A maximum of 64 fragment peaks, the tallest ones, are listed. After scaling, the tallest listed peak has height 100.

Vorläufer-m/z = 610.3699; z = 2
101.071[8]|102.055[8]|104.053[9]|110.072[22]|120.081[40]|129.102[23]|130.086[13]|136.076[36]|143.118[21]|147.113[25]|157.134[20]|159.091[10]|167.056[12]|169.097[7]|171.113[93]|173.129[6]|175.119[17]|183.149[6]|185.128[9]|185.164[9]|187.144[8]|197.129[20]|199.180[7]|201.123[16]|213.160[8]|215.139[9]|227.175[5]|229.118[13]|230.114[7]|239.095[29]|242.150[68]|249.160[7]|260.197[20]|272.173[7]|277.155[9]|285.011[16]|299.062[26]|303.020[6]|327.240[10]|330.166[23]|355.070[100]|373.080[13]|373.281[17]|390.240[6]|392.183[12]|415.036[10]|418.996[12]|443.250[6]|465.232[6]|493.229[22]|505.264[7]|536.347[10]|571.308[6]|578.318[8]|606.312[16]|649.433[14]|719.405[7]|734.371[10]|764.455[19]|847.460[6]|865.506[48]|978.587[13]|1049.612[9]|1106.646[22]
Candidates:
- LGALTDLYILK (prob. 99%)
Monoisotopic mass: 1218.7224 Da; Cleavages seen: 10 of 10; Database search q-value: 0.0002
Fragment matches: 129.102 (y1-H2O) | 130.086 (y1-NH3) | 136.076 (Imm-Y) | 143.118 (a2) | 147.113 (y1) | 171.113 (b2) | 242.150 (b3) | 260.197 (y2) | 330.166 (int(LTD)) | 373.281 (y3) | 390.240 (int(LYI)) | 392.183 (int(DLY)) | 443.250 (int(LTDL)) | 493.229 (int(TDLY)) | 505.264 (int(DLYI)) | 536.347 (y4) | 571.308 (b6) | 649.433 (y5) | 764.455 (y6) | 847.460 (b8) | 865.506 (y7) | 978.587 (y8) | 1106.646 (y10)

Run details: The proteins had been digested by trypsin. Instrument for these spectra: Q Exactive.